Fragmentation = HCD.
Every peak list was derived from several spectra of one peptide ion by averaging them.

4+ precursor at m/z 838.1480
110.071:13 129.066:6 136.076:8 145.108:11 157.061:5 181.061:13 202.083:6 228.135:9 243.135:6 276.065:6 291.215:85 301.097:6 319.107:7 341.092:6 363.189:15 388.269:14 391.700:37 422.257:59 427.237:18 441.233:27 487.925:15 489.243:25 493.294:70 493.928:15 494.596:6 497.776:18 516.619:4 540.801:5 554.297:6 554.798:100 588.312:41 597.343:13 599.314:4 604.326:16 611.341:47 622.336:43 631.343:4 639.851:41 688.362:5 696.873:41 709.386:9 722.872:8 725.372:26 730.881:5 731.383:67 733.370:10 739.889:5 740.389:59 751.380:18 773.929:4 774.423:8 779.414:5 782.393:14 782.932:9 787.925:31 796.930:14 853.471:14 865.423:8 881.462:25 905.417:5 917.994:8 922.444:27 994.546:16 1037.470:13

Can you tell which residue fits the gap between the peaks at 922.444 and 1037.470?
gap=115.026; residue=aspartate (D); residue mass=115.027

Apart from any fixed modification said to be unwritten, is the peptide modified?
Yes, an iTRAQ 4-plex tag on the N-terminus, carbamidomethylation on C17, carbamidomethylation on C20 and an iTRAQ 4-plex tag on K28.

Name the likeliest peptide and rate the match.
(+144.10)-SEQVHGVINLGNSLIEC(+57.02)SAC(+57.02)DGNEEAMK(+144.10)
P(correct): 99%
Alternatives: none in contention

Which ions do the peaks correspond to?
110.071 (imm(H)) | 145.108 (whole tag) | 202.083 (int NS) | 228.135 (int QV) | 243.135 (int IE) | 276.065 (int C(+57.02)D) | 291.215 (y_1) | 301.097 (int C(+57.02)SA-H2O) | 319.107 (int C(+57.02)SA) | 363.189 (b_5 2+) | 391.700 (b_6 2+) | 422.257 (y_2) | 441.233 (b_7 2+) | 489.243 (b_3) | 493.294 (y_3) | 497.776 (b_8 2+) | 554.798 (b_9 2+) | 588.312 (b_4) | 604.326 (y_4-H2O) | 611.341 (b_10 2+) | 622.336 (y_4) | 631.343 (b_11-NH3 2+) | 639.851 (b_11 2+) | 688.362 (b_12-NH3 2+) | 696.873 (b_12 2+) | 725.372 (b_5) | 731.383 (b_13-H2O 2+) | 733.370 (y_5-H2O) | 740.389 (b_13 2+) | 751.380 (y_5) | 782.393 (b_6) | 787.925 (b_14-H2O 2+) | 796.930 (b_14 2+) | 853.471 (b_15 2+) | 865.423 (y_6) | 881.462 (b_7) | 905.417 (y_7-NH3) | 917.994 (b_16 2+) | 922.444 (y_7) | 994.546 (b_8) | 1037.470 (y_8)

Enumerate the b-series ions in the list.
b3, b4, b5, b6, b7, b8, b9, b10, b11, b12, b13, b14, b15 and b16.

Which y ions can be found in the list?
y1, y2, y3, y4, y5, y6, y7 and y8.

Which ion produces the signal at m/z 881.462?
m/z 881.462 is due to b_7, that is, the first 7 residues (SEQVHGV), charge 1+.